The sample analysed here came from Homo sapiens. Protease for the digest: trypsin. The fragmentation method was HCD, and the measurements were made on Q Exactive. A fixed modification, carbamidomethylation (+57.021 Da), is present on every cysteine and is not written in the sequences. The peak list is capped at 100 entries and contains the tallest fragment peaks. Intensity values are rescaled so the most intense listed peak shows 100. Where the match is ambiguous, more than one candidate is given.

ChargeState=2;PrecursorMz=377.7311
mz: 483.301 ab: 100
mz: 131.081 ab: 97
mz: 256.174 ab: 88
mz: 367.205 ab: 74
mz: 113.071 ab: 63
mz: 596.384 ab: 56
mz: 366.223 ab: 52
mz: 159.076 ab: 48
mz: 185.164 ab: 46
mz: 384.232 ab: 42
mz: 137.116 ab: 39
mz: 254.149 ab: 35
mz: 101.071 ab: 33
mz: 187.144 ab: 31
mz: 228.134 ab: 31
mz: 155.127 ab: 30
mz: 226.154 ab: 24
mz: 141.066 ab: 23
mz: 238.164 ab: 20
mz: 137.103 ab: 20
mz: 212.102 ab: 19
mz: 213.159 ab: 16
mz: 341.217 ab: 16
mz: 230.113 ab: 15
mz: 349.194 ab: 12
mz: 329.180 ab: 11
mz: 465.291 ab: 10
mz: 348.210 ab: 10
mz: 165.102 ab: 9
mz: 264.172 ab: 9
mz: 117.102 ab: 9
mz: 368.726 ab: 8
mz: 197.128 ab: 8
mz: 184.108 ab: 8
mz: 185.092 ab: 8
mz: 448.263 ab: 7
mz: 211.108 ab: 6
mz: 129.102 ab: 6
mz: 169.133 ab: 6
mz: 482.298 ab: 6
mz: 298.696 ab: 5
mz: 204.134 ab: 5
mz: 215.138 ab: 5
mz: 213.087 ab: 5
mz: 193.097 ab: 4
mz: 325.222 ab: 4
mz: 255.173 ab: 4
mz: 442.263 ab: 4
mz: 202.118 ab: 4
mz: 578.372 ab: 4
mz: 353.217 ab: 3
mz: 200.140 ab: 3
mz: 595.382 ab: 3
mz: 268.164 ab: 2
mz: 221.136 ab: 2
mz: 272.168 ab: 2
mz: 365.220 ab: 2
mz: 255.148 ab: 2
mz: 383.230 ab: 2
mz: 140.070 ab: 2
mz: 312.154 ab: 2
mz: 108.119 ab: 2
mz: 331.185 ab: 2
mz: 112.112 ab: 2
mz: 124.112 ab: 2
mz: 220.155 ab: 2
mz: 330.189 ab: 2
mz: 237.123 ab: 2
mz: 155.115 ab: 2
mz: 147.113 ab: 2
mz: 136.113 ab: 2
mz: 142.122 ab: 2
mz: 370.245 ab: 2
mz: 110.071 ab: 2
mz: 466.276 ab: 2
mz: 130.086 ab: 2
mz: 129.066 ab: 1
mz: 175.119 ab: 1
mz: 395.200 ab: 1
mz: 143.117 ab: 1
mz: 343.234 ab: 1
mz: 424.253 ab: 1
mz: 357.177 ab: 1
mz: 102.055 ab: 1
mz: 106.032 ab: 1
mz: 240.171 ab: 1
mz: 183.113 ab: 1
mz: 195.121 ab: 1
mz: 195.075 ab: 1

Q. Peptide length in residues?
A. It contains 7 residues.

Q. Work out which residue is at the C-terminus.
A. Lysine (K)

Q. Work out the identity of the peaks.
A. 155.127 = y1; 256.174 = y2; 384.232 = y3; 483.301 = y4; 596.384 = y5; 298.696 = y5++; 159.076 = b2; 137.116 = y1-H2O; 238.164 = y2-H2O; 366.223 = y3-H2O; 367.205 = y3-NH3; 465.291 = y4-H2O; 466.276 = y4-NH3; 578.372 = y5-H2O; 141.066 = b2-H2O; 254.149 = b3-H2O; 353.217 = b4-H2O; 131.081 = a2; 368.726 = parent-H2O++; 185.164 = LV-CO internal; 187.144 = TL-CO internal; 197.128 = TL-H2O internal; 200.140 = VQ-CO internal; 202.118 = QT-CO internal; 212.102 = QT-H2O internal; 213.159 = LV internal; 215.138 = TL internal; 228.134 = VQ internal; 230.113 = QT internal; 329.180 = VQT internal; 341.217 = LVQ internal; 442.263 = TLVQ internal; 101.071 = imm(Q)

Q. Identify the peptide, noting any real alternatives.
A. GTLVQTK[+8.0142]
Probability correct: 99%

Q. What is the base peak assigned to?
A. You are looking at y4 at m/z 483.301, which corresponds to the last 4 residues (VQTK), charge 1+.